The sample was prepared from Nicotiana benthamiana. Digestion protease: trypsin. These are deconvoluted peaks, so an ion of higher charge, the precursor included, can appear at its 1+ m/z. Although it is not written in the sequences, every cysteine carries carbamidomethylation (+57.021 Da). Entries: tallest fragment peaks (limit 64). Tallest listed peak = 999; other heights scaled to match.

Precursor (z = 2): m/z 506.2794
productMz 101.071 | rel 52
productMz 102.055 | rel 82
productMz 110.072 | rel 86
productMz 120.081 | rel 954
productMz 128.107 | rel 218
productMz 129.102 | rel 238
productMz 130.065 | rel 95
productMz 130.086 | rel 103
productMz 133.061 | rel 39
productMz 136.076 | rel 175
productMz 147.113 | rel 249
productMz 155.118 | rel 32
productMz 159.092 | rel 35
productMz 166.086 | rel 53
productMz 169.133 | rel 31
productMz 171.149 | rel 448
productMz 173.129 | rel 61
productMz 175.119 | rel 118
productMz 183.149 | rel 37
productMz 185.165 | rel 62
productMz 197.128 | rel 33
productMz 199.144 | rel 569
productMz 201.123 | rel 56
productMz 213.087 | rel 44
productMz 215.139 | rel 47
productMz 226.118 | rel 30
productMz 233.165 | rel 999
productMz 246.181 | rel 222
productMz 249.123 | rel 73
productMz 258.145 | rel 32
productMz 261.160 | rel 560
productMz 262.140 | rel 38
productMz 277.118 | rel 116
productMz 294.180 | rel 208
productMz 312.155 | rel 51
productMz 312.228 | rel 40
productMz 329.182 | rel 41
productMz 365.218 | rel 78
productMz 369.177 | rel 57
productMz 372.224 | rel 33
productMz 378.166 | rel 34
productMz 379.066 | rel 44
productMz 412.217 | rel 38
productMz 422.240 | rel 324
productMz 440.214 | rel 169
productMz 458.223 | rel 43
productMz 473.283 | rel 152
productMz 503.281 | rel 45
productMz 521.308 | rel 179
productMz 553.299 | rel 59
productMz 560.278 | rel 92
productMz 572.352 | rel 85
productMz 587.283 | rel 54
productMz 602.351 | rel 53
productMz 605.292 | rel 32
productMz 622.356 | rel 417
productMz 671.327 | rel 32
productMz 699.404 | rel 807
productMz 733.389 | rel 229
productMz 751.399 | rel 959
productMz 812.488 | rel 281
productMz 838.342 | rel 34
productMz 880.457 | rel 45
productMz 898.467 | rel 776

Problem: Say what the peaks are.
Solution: [(233.165, "a2"), (751.399, "y7"), (120.081, "immonium F"), (898.467, "y8"), (261.160, "b2"), (622.356, "y6"), (422.240, "y4"), (147.113, "y1"), (129.102, "y1-H2O"), (733.389, "y7-H2O"), (294.180, "y2"), (521.308, "y5"), (277.118, "internal-FE"), (130.086, "y1-NH3"), (102.055, "immonium E"), (365.218, "y3"), (249.123, "internal-FE-CO"), (173.129, "internal-TV-CO"), (201.123, "internal-TV"), (880.457, "y8-H2O"), (329.182, "internal-TVGA"), (378.166, "internal-FET"), (258.145, "internal-TVG")]

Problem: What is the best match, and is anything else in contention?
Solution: IFETVGAFK, 0.99

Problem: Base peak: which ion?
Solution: The annotation at m/z 233.165 is a2, which stands for the first 2 residues (IF), charge 1+, minus CO.

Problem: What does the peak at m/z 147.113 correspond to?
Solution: It is y1 at m/z 147.113: the last residue (K), charge 1+.